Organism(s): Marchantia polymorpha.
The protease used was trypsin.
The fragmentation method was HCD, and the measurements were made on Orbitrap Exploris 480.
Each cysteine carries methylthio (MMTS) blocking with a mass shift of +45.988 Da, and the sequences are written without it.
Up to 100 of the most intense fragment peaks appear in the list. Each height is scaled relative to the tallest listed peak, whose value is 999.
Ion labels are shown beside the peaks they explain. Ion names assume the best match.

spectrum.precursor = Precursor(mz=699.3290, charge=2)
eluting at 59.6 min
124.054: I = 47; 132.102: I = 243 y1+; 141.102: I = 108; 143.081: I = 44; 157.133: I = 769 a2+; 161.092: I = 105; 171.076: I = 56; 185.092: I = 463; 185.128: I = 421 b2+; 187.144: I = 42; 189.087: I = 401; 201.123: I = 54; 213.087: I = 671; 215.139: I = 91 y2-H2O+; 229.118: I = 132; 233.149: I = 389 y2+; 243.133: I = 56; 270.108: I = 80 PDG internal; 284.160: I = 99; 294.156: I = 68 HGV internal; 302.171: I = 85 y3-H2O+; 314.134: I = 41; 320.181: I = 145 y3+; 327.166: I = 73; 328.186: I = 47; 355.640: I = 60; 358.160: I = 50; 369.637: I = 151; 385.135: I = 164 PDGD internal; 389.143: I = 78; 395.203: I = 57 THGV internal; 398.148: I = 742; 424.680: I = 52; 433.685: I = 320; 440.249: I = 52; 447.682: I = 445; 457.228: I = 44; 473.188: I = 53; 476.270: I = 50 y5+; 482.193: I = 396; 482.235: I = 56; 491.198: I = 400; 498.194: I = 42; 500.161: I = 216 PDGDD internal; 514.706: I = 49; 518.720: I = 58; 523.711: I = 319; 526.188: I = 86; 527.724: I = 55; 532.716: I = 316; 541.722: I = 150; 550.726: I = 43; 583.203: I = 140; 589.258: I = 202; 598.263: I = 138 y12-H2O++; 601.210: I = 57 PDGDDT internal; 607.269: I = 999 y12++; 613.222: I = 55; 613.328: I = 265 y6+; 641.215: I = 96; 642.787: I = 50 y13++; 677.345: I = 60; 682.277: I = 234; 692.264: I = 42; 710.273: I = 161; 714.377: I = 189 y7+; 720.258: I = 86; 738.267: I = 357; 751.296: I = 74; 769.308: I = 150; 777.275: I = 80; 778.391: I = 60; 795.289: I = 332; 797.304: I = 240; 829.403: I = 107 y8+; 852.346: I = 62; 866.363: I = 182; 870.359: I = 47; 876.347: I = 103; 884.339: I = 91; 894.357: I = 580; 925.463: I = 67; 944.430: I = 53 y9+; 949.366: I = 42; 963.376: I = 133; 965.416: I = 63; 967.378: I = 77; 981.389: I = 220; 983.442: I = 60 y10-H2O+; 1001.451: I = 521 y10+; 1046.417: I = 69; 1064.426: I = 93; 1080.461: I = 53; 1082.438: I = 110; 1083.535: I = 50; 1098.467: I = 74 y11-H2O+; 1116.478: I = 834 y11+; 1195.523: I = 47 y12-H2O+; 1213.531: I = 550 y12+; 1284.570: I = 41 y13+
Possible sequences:
  LAPDGDDTHGVSTL | 99%
Modified residues: none
Formula: C58H92N16O24
Monoisotopic mass: 1396.6470 Da
Error: -2.6 ppm
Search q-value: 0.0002
Specificity: one end was not made by the enzyme